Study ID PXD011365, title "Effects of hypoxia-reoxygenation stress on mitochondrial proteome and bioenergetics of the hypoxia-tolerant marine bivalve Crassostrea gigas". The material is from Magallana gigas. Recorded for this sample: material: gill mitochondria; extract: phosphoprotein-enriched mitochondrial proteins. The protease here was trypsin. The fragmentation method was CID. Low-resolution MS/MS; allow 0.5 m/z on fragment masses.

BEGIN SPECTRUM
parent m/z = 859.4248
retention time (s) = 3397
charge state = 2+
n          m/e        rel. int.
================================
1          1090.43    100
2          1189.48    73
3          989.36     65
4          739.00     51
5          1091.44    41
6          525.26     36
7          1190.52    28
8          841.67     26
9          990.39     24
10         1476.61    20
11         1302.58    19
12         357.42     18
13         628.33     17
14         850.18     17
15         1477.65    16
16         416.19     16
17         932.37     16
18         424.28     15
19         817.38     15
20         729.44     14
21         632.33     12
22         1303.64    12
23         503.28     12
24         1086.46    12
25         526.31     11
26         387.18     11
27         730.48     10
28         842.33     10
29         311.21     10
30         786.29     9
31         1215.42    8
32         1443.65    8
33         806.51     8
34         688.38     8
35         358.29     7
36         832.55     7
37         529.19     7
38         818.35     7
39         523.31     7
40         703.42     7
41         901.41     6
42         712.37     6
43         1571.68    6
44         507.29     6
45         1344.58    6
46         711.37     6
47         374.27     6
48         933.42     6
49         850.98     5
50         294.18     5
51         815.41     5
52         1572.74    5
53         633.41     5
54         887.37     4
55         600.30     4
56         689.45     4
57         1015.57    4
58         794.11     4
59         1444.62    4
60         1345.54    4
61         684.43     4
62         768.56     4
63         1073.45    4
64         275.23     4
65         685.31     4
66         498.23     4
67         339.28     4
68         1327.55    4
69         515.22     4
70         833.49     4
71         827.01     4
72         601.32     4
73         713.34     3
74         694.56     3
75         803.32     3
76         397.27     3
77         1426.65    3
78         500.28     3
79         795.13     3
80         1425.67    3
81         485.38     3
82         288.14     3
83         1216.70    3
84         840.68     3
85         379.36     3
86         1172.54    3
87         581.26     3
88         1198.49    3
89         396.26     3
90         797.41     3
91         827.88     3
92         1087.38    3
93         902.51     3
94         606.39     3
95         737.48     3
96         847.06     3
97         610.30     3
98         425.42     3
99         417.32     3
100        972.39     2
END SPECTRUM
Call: LQC[Propionamide]IVTGDNAEEVQK
Certainty: fairly high
Monoisotopic mass: 1716.8352 Da
Precursor error: -0.1 ppm
Bond coverage: 13 of 14
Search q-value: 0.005
Precursor neutral mass: 1716.835 Da
Marked peaks: {"1090.43": "y10", "1189.48": "y11", "989.36": "y9", "739.00": "y13++", "1091.44": "y10 iso1", "1190.52": "y11 iso1", "990.39": "y9 iso1", "1476.61": "y13", "1302.58": "y12", "628.33": "b5", "850.18": "prec-H2O++", "1477.65": "y13 iso1", "416.19": "b3", "932.37": "y8", "817.38": "y7", "729.44": "b6", "632.33": "y5", "1303.64": "y12 iso1", "503.28": "y4", "1086.46": "b10", "786.29": "b7", "1215.42": "b11", "1443.65": "b13", "529.19": "b4", "818.35": "y7 iso1", "703.42": "y6", "901.41": "b8", "712.37": "b6-NH3", "1571.68": "b14", "1344.58": "b12", "711.37": "b6-H2O", "374.27": "y3", "933.42": "y8 iso1", "1572.74": "b14 iso1", "633.41": "y5 iso1", "600.30": "a5", "1015.57": "b9", "1444.62": "b13 iso1", "1345.54": "b12 iso1", "1073.45": "y10-NH3", "275.23": "y2", "1327.55": "b12-NH3", "713.34": "b6-NH3 iso1", "1426.65": "b13-NH3", "1425.67": "b13-H2O", "1172.54": "y11-NH3", "1198.49": "b11-NH3", "1087.38": "b10 iso1", "902.51": "b8 iso1", "610.30": "b5-H2O", "417.32": "b3 iso1", "972.39": "y9-NH3"}